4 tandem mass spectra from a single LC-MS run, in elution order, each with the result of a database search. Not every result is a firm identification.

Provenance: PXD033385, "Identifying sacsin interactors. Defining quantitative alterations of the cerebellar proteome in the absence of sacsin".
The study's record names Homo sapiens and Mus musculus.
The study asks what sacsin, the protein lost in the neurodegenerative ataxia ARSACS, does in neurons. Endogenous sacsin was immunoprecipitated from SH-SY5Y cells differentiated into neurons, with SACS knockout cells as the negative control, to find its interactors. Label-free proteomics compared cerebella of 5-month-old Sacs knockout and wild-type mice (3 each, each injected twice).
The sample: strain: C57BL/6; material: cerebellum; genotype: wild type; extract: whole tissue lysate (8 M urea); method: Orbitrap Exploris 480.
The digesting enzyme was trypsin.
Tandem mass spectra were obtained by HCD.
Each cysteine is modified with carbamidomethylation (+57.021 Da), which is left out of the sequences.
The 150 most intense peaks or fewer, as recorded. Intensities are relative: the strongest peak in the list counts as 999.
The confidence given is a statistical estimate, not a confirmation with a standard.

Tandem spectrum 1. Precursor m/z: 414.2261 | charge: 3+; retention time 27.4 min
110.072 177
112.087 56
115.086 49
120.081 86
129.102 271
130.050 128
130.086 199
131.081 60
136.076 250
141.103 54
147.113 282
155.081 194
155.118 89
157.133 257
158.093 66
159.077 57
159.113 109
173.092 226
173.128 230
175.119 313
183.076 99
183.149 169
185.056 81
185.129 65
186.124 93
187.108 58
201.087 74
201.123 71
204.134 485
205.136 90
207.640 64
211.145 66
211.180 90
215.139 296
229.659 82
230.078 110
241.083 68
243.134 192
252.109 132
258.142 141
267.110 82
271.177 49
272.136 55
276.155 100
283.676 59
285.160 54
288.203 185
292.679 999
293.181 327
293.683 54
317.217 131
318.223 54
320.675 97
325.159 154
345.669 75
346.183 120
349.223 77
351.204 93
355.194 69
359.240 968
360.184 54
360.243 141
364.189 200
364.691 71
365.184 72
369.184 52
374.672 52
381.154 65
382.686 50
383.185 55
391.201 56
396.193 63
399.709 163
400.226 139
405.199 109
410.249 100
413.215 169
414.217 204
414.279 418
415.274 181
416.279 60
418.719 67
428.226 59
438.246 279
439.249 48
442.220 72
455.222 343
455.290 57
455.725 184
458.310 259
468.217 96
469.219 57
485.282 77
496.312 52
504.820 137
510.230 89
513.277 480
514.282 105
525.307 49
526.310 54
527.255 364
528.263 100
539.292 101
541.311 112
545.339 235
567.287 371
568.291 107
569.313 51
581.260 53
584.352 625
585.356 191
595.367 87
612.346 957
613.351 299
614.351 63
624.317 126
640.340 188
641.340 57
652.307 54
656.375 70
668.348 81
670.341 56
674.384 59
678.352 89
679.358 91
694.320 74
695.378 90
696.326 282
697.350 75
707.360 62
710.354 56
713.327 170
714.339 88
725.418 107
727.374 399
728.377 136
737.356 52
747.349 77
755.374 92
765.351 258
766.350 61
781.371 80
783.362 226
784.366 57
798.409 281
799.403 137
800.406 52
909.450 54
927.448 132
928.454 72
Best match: (-18.01)-EGRLEESVALR, possible, 40%; else none of these, possible, 60%
Peak assignments:
- immonium R-NH3, 112.087
- y1-NH3, 158.093
- y1, 175.119
- y4 2+, 229.659
- int(SVA), 258.142
- y2-NH3, 271.177
- y2, 288.203
- b3, 325.159
- y3, 359.240
- y3 isotope, 360.243
- a4, 410.249
- b4, 438.246
- b4 isotope, 439.249
- y4, 458.310
- a5, 539.292
- y5, 545.339
- b5, 567.287
- b5 isotope, 568.291
- y6-H2O, 656.375
- y6, 674.384
- b6, 696.326
- b7-H2O, 765.351
- b7-H2O isotope, 766.350
- b7, 783.362
- b7 isotope, 784.366

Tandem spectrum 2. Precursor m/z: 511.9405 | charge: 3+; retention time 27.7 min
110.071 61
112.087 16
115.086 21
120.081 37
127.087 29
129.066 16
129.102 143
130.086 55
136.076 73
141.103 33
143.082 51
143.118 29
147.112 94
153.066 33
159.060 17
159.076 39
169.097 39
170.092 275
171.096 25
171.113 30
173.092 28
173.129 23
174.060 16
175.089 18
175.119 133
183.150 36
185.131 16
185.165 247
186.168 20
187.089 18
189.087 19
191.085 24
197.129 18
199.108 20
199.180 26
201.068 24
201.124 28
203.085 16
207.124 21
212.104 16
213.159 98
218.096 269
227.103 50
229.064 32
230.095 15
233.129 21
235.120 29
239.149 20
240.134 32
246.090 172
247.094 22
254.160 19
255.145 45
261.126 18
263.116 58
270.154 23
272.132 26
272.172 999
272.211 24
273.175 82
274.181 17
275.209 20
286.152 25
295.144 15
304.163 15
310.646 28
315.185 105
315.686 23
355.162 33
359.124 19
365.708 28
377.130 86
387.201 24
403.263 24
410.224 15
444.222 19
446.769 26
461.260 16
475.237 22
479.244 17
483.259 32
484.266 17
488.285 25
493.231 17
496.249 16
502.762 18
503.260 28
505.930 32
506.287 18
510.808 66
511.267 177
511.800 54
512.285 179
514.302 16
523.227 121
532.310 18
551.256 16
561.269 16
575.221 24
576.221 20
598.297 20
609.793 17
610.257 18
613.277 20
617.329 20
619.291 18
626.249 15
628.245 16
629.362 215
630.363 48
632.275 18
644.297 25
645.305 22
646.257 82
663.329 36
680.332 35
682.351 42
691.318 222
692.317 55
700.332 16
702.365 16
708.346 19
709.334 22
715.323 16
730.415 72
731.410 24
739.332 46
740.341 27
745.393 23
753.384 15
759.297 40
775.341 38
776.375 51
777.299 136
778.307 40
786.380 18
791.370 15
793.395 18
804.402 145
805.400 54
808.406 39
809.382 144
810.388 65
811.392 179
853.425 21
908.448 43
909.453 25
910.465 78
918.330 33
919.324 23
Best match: (+27.99)-PHPYPALTPEQKK, probable, 90%
Peak assignments:
- immonium H, 110.071
- y1-H2O, 129.102
- y1-NH3, 130.086
- immonium Y, 136.076
- y1, 147.112
- a2, 235.120
- b2, 263.116
- y2, 275.209
- b5 2+, 310.646
- y5 2+, 315.185
- y5 2+ isotope, 315.686
- int(PEQ), 355.162
- y6 2+, 365.708
- y3, 403.263
- b8-H2O 2+, 444.222
- int(PEQK), 483.259
- int(PEQK) isotope, 484.266
- prec-H2O 3+, 505.930
- y9 2+, 506.287
- y4-H2O, 514.302
- b4, 523.227
- y4, 532.310
- y5, 629.362
- y5 isotope, 630.363
- a6, 663.329
- b6, 691.318
- b6 isotope, 692.317
- y6, 730.415
- b7-H2O, 786.380
- b7, 804.402
- b7 isotope, 805.400

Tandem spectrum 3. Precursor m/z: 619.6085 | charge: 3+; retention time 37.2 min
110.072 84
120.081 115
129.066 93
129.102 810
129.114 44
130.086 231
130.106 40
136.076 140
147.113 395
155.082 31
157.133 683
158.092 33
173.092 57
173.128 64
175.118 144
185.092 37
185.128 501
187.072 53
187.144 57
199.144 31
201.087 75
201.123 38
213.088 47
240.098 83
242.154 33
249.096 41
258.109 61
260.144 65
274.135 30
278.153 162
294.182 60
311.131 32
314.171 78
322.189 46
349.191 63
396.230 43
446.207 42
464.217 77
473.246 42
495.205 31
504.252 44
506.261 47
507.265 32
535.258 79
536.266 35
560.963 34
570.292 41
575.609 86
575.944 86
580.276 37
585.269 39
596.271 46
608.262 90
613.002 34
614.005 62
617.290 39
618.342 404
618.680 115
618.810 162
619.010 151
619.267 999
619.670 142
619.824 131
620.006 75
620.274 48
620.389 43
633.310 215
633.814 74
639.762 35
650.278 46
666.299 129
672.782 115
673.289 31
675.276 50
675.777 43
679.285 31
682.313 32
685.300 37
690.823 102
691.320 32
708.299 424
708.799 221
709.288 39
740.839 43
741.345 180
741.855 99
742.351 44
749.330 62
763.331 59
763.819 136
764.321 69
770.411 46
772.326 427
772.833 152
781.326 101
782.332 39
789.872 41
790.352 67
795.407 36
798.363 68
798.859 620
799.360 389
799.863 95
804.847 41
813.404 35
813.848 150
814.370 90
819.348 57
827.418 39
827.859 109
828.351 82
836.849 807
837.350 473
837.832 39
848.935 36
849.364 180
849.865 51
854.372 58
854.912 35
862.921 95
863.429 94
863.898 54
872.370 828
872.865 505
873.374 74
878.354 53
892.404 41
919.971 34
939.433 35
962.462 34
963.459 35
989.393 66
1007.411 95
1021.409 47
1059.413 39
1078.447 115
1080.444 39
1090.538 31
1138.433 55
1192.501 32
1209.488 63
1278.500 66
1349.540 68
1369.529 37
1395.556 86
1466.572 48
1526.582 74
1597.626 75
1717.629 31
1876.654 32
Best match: LAEQAERYDDMAS(+27.99)AMK, probable, 90%
Peak assignments:
- y1-H2O, 129.102
- immonium R, 129.114
- y1-NH3, 130.086
- y1-H2O isotope, 130.106
- immonium Y, 136.076
- y1, 147.113
- a2, 157.133
- int(AE-CO), 173.092
- b2, 185.128
- int(AS(+27.99)), 187.072
- int(AE), 201.087
- int(EQ-H2O), 240.098
- int(EQ), 258.109
- y2-H2O, 260.144
- y2, 278.153
- b3, 314.171
- y3, 349.191
- y4-H2O, 446.207
- y4, 464.217
- y5, 535.258
- y5 isotope, 536.266
- b10 2+, 596.271
- y10 2+, 608.262
- y6, 666.299
- y11 2+, 672.782
- y11 2+ isotope, 673.289
- y12 2+, 708.299
- y12 2+ isotope, 708.799
- y13-H2O 2+, 763.331
- y13-NH3 2+, 763.819
- y13-NH3 2+ isotope, 764.321
- y13 2+, 772.326
- y13 2+ isotope, 772.833
- y7, 781.326
- y7 isotope, 782.332
- y14 2+, 836.849
- y14 2+ isotope, 837.350
- y15 2+, 872.370
- y15 2+ isotope, 872.865
- y15 2+ 2nd isotope, 873.374
- y9, 1059.413

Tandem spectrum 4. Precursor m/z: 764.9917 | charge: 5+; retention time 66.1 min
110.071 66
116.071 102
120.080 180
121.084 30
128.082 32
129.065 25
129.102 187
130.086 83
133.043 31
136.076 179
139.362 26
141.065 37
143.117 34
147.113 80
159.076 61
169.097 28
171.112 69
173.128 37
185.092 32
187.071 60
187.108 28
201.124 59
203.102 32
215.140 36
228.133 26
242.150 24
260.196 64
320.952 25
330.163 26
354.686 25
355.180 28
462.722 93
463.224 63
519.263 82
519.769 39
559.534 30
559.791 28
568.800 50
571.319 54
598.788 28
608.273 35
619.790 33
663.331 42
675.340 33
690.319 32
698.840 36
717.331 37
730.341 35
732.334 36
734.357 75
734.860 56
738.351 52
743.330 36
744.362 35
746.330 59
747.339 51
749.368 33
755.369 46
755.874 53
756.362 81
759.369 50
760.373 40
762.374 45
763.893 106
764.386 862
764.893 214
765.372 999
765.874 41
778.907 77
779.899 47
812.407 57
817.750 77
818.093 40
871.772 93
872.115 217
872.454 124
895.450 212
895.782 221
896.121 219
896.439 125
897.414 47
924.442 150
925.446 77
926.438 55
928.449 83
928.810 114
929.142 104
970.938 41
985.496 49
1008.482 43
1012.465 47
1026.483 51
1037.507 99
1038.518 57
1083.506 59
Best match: KHEAIETDIVAYSGRVQAVDAVAAELAAEHYHDIK selected as M+1, probable, 85%; else KHEAIETDIVAYSGRVQ(+0.98)AVDAVAAELAAEHYHDIK, unlikely, 5%
Peak assignments (first sequence):
- immonium H, 110.071
- y1-H2O, 129.102
- y1-NH3, 130.086
- immonium Y, 136.076
- y1, 147.113
- int(AVA), 242.150
- y2, 260.196
- int(TDI), 330.163
- b6 2+, 354.686
- b8 2+, 462.722
- b8 2+ isotope, 463.224
- b9 2+, 519.263
- b9 2+ isotope, 519.769
- b10-H2O 2+, 559.791
- b10 2+, 568.800
- y11 2+, 663.331
- y5, 675.340
- y12-NH3 2+, 690.319
- y12 2+, 698.840
- y13 2+, 734.357
- y13 2+ isotope, 734.860
- b14-NH3 2+, 749.368
- y6, 812.407
- y24 3+, 871.772
- y25 3+, 895.450
- y25 3+ isotope, 895.782
- y25 3+ 2nd isotope, 896.121
- a8, 896.439
- b8, 924.442
- b8 isotope, 925.446
- y8, 1012.465
- b9, 1037.507
- b9 isotope, 1038.518
- y9, 1083.506